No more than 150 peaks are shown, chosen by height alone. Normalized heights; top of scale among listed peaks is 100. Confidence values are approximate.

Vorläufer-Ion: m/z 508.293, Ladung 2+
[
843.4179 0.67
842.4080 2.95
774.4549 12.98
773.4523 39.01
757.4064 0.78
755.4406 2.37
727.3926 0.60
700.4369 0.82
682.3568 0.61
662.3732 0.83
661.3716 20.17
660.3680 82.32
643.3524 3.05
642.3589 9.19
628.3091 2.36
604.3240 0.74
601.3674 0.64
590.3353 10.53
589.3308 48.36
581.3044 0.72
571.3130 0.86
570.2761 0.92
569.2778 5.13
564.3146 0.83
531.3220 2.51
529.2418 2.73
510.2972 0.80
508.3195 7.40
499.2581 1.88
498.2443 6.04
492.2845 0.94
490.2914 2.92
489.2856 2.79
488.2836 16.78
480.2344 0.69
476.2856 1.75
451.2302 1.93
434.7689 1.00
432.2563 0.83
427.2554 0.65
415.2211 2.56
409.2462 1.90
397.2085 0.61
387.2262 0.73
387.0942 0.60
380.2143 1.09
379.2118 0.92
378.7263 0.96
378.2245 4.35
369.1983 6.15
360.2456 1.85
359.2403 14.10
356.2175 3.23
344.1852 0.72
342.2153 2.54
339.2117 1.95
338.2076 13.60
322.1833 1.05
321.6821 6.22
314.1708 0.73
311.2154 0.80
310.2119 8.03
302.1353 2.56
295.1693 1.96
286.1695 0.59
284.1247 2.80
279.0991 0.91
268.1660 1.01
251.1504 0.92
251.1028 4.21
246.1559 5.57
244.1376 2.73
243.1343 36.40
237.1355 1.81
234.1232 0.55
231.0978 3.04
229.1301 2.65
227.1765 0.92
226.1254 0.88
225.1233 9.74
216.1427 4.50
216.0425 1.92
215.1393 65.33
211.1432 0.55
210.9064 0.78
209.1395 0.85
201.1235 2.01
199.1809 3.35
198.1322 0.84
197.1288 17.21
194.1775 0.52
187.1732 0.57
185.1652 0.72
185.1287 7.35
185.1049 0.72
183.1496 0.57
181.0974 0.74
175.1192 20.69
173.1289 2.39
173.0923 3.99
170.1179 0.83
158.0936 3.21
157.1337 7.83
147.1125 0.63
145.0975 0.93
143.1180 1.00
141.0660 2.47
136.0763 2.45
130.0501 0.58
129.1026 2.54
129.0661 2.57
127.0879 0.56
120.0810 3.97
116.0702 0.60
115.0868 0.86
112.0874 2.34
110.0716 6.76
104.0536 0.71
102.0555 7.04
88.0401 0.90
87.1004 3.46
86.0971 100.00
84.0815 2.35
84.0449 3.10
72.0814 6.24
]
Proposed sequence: ELIATELAR
Reliability: 99%
Intensity explained: 81%
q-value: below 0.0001
Protein match: Terpene synthesis protein (FRAAL5491, Q0REI6)
Protein's organism: Frankia alni
Observed mass: 1014.571 Da
Assignments:
175.1192 → y1
246.1559 → y2
359.2403 → y3
488.2836 → y4
589.3308 → y5
295.1693 → y5++
660.3680 → y6
773.4523 → y7
387.2262 → y7++
243.1343 → b2
356.2175 → b3
427.2554 → b4
158.0936 → y1-NH3
229.1301 → y2-NH3
342.2153 → y3-NH3
642.3589 → y6-H2O
321.6821 → y6-H2O++
755.4406 → y7-H2O
378.2245 → y7-H2O++
434.7689 → y8-H2O++
225.1233 → b2-H2O
338.2076 → b3-H2O
409.2462 → b4-H2O
510.2972 → b5-H2O
102.0555 → a1
215.1393 → a2
145.0975 → internal AT-CO
157.1337 → internal IA-CO
173.0923 → internal AT
185.1287 → internal IA
199.1809 → internal LI-CO
227.1765 → internal LI
231.0978 → internal TE
284.1247 → internal ATE-H2O
302.1353 → internal ATE
314.1708 → internal ELA
415.2211 → internal IATE
84.0449 → E-H2O immonium
86.0971 → L/I immonium
112.0874 → R-NH3 immonium
87.1004 → L/I immonium 13C
216.1427 → a2 13C
226.1254 → b2-H2O 13C
244.1376 → b2 13C
322.1833 → y6-H2O++ 13C
339.2117 → b3-H2O 13C
360.2456 → y3 13C
378.7263 → y7-H2O++ 13C
489.2856 → y4 13C
590.3353 → y5 13C
661.3716 → y6 13C
662.3732 → y6 13C2
774.4549 → y7 13C

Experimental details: Sample organism: Frankia alni ACN14a. Recorded for this sample: strain: ACN14a. Digestion: trypsin. Mass spectrometer used: Q Exactive.